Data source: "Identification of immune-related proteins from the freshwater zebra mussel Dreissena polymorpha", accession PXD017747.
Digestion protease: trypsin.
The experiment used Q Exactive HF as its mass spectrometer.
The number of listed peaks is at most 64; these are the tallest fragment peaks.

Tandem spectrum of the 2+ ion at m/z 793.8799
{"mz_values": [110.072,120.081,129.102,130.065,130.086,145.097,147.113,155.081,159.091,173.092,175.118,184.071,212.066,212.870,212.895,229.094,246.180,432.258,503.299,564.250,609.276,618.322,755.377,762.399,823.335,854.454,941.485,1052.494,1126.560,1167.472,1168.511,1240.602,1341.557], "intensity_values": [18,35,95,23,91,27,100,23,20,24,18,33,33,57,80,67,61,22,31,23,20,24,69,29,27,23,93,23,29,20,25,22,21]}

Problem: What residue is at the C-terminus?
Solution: Lysine, i.e. K.

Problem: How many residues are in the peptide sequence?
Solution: Peptide length = 15 residues.

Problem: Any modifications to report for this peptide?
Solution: No modifications to list.

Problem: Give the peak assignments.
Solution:
H immonium 110.07
y1-18 129.10
y1-17 130.09
a2 145.10
y1 147.11
b2-18 155.08
W immonium 159.09
b2 173.09
y2 246.18
y3 432.26
y4 503.30
y5 618.32
y6 755.38
y7 854.45
y8 941.49
y10 1126.56
y11 1240.60
b13 1341.56

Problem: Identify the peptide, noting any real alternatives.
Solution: {"ATSSNGQSVHDAWVK": "almost certain, 99%"}